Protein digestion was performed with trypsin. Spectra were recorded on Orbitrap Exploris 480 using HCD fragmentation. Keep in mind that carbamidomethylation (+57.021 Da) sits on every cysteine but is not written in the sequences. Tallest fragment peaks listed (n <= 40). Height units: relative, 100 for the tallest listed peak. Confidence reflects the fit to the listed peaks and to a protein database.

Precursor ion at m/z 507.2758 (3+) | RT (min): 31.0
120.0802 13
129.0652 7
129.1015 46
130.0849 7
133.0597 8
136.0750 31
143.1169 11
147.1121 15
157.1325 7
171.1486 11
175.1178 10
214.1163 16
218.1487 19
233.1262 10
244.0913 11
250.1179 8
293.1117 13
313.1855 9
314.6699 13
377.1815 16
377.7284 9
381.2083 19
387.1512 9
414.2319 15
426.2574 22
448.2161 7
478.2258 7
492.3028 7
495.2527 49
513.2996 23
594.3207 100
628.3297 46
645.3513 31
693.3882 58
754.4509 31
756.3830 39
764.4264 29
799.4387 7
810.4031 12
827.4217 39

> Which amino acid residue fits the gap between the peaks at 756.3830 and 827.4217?
The interval measures 71.0387 and matches alanine (A), residue mass 71.0371.

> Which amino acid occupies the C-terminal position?
Lysine, symbol K.

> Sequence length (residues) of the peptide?
Number of residues: 14.

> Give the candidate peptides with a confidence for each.
* KLN[Deamidated]GVDQAVVNYAK: 95%

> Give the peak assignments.
129.1015 y1-H2O | 130.0849 y1-NH3 | 136.0750 imm(Y) | 147.1121 y1 | 214.1163 internal VN | 218.1487 y2 | 244.0913 internal DQ | 313.1855 internal VVN | 314.6699 b6++ | 377.1815 internal VNY | 381.2083 y3 | 387.1512 internal N[Deamidated]GVD | 414.2319 b4 | 448.2161 internal VNYA | 478.2258 y4-NH3 | 495.2527 y4 | 513.2996 b5 | 594.3207 y5 | 628.3297 b6 | 693.3882 y6 | 756.3830 b7 | 764.4264 y7 | 827.4217 b8

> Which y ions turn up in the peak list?
y1, y2, y3, y4, y5, y6 and y7.

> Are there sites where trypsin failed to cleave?
Uncut after K1; total 1.

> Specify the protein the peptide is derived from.
A-to-I RNA editing regulator adr-1 (adr-1, Q9U3D6), residues 907 to 920; number of other genes with the same peptide: 1.